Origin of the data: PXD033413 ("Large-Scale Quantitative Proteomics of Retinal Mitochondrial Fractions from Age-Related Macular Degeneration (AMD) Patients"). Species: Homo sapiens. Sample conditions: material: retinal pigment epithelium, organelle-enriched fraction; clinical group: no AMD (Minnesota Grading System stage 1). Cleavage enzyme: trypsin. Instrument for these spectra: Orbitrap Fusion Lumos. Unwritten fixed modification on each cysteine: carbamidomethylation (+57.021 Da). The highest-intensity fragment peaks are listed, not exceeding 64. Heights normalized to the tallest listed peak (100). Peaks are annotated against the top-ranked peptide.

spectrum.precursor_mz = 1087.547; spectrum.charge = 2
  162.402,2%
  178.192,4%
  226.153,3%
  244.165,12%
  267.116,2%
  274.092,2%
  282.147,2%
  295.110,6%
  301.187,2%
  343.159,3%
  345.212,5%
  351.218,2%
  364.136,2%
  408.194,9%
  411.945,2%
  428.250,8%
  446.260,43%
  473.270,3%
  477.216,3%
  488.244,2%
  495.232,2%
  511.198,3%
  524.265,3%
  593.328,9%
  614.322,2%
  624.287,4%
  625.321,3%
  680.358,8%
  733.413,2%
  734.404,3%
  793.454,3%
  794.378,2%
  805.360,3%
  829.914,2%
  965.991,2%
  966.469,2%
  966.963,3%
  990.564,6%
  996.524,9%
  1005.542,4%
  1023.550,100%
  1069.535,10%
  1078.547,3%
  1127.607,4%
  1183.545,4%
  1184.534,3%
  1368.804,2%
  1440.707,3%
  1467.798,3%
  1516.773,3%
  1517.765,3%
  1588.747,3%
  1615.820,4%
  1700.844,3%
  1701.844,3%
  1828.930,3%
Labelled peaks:
| m/z | ion |
|---|---|
| 226.15 | y2-H2O |
| 244.17 | y2 |
| 345.21 | y3 |
| 428.25 | b4 |
| 473.27 | y4 |
| 733.41 | y6 |
| 805.36 | b7 |
| 965.99 | b17++ |
| 966.96 | y17++ |
| 990.56 | y9 |
| 1078.55 | precursor-H2O++ |
| 1127.61 | y10 |
| 1184.53 | b10 |
| 1588.75 | b14 |
| 1615.82 | y14 |
| 1701.84 | b15 |
Sequence: LKGEMMDLQ[Deamidated]HGSLFLQTPK
Conf.: 95%
Calculated mass: 2173.0911 Da | Share of listed intensity explained: 19% | Cleavages seen: 11 of 18 | Protein: L-lactate dehydrogenase B chain (LDHB, P07195) | Protein positions: 59-77 | Species: Homo sapiens | Residues the ladder does not order: L1-K2, G3-E4, M6-D7, L8-Q9, G11-L13, P18-K19